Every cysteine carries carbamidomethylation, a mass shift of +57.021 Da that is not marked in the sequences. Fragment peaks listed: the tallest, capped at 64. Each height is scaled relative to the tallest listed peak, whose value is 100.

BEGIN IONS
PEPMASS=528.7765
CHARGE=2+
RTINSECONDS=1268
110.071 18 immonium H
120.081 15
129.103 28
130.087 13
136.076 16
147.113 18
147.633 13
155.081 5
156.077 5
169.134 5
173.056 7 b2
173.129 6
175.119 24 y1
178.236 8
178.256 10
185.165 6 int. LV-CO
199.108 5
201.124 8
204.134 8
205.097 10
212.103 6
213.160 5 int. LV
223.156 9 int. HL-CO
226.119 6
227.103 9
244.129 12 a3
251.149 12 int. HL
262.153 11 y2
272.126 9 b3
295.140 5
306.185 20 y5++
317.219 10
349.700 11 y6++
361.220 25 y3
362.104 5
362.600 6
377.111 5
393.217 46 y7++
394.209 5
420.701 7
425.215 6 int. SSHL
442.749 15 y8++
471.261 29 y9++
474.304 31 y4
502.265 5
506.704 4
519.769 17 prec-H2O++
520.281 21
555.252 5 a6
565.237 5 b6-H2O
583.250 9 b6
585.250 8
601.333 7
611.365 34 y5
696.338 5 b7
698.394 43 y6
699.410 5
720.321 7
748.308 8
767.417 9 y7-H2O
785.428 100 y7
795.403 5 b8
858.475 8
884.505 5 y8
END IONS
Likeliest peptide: N[Deamidated]GVSSHLVSR (prob. 99%)
PTMs: deamidation on N1 | Formula: C43H73N15O16 | Matched intensity: 63% | Residues the ladder does not order: none

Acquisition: Derived from Moorella thermoacetica ATCC 39073. Sample details: strain: ATCC 39073. Proteolysis was carried out with trypsin. Mass spectrometer Orbitrap Fusion Lumos, fragmentation HCD.